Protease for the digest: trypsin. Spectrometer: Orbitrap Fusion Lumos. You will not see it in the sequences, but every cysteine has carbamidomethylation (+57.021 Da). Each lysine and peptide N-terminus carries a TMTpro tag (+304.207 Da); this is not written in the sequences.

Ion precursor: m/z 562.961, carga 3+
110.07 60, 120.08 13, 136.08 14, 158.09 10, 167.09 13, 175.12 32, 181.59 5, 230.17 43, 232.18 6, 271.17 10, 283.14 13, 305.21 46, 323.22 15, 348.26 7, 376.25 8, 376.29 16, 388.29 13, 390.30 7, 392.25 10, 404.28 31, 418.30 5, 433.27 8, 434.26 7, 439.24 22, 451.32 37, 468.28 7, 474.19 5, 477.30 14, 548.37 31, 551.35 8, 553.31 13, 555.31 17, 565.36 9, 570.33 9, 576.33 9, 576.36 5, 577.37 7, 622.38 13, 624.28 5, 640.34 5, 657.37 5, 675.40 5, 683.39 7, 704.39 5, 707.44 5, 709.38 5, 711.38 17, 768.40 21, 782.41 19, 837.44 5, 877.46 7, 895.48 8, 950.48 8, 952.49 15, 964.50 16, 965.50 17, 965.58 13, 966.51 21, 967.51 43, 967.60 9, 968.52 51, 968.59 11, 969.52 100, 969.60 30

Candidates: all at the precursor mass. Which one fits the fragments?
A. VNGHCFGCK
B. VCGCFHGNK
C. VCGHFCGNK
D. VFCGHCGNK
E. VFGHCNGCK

Option D: VFCGHCGNK.

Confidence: 99%
Annotation: 110.07 imm(H) | 120.08 imm(F) | 305.21 intact tag | 376.29 a1 | 404.28 b1 | 451.32 y1 | 551.35 b2 | 565.36 y2 | 622.38 y3 | 683.39 a3 | 711.38 b3 | 768.40 b4 | 782.41 y4